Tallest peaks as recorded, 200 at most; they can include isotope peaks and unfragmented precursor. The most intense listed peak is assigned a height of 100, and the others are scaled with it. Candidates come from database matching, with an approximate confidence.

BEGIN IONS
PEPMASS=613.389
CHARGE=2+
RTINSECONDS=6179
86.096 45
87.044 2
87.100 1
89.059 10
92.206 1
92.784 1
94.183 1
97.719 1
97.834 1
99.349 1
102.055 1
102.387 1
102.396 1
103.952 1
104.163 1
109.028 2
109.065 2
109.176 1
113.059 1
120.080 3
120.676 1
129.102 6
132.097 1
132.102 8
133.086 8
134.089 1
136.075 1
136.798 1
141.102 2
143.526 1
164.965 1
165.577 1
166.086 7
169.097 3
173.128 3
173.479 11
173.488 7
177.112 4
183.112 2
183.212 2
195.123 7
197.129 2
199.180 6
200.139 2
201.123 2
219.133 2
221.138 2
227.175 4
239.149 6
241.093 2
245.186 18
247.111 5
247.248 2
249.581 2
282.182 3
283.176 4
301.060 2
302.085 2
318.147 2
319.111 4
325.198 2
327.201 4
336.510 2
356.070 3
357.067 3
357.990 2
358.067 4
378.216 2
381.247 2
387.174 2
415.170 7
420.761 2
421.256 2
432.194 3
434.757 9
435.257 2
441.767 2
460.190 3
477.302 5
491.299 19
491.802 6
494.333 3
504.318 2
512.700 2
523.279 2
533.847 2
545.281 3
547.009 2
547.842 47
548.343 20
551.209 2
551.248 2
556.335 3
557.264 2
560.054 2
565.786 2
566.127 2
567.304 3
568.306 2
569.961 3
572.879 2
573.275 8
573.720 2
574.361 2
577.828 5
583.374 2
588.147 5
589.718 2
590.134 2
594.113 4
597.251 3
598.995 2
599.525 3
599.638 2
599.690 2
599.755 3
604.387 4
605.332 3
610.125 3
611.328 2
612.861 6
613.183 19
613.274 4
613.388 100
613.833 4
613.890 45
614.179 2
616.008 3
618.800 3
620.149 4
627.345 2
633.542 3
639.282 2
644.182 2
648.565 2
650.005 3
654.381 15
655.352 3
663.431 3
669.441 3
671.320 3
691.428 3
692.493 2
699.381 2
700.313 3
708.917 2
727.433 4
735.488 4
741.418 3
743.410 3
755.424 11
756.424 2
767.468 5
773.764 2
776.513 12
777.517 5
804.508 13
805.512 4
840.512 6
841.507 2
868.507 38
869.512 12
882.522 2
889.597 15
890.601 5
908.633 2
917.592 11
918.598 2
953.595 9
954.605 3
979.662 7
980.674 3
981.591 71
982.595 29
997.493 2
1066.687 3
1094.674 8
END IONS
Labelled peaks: 86.096 imm(L/I); 87.100 imm(L/I) 13C; 132.102 y1; 141.102 internal-AP-CO; 169.097 internal-AP; 183.112 b2-CH4SO; 227.175 y2-H2O; 245.186 y2; 247.111 b2; 318.147 b3; 325.198 internal-APR; 378.216 b7++; 434.757 b8++; 435.257 b8++ 13C; 491.299 b9++; 491.802 b9++ 13C; 547.842 b10++; 548.343 b10++ 13C; 604.387 precursor-H2O++; 613.388 precursor++; 613.890 precursor++ 13C; 691.428 b7-CH4SO; 727.433 a7; 755.424 b7; 756.424 b7 13C; 804.508 b8-CH4SO; 805.512 b8-CH4SO 13C; 840.512 a8; 868.507 b8; 869.512 b8 13C; 908.633 y8; 917.592 b9-CH4SO; 918.598 b9-CH4SO 13C; 953.595 a9; 954.605 a9 13C; 979.662 y9; 980.674 y9 13C; 981.591 b9; 982.595 b9 13C; 1066.687 a10; 1094.674 b10
ID: VM(ox)APRALLLLL (99%)
PTMs: oxidation on M2
Elemental formula: C57H104N14O13S
Explained intensity: 57%
Protein match: HLA class I histocompatibility antigen, C alpha chain (HLA-C, P10321)
Protein positions: 3-13
Species: Homo sapiens
Measured neutral mass: 1224.763 Da
Order taken from the database: V1-M2, P4-L7

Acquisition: The biological material was derived from Homo sapiens. The peptides were measured without protease digestion. These are HCD spectra acquired on Orbitrap Fusion.